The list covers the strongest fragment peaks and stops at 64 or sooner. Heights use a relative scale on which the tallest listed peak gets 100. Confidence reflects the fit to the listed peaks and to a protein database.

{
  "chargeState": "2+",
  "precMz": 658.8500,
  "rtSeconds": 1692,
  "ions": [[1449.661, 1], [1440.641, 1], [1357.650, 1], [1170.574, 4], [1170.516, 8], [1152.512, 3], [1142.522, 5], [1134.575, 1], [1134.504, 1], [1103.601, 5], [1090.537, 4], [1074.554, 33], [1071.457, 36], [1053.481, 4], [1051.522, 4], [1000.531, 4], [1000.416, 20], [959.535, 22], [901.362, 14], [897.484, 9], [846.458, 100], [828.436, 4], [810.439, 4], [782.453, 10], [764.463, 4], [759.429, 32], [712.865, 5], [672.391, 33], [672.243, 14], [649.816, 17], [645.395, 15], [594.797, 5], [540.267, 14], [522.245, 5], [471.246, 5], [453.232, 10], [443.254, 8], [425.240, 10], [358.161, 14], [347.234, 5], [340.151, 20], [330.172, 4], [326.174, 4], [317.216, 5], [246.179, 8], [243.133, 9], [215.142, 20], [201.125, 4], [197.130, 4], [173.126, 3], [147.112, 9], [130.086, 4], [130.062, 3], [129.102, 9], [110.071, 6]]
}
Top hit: ELDLSSPEVVTK
Conf.: 0.99
Molecular formula: C57H97N13O22
Share of listed intensity explained: 60%
Bond coverage: 7 of 11
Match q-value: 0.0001
Fragment ions: y1-H2O = 129.102, y1-NH3 = 130.086, y1 = 147.112, a2 = 215.142, b2 = 243.133, a3 = 330.172, b3-H2O = 340.151, y3 = 347.234, b3 = 358.161, int(PEVV) = 425.240, b4-H2O = 453.232, b4 = 471.246, b5-H2O = 540.267, y6 = 672.391, y7 = 759.429, y8-H2O = 828.436, y8 = 846.458, y9 = 959.535, b10-H2O = 1051.522, y10 = 1074.554, b11 = 1170.574

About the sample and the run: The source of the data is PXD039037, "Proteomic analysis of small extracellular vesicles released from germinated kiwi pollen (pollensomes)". Sample organism: Actinidia chinensis. Experimental condition: material: extracellular vesicles from pollen; treatment: germinated pollen; medium: germination medium (10% sucrose, boric acid, calcium nitrate). Proteins were cut into peptides with trypsin. Which instrument? TripleTOF 6600.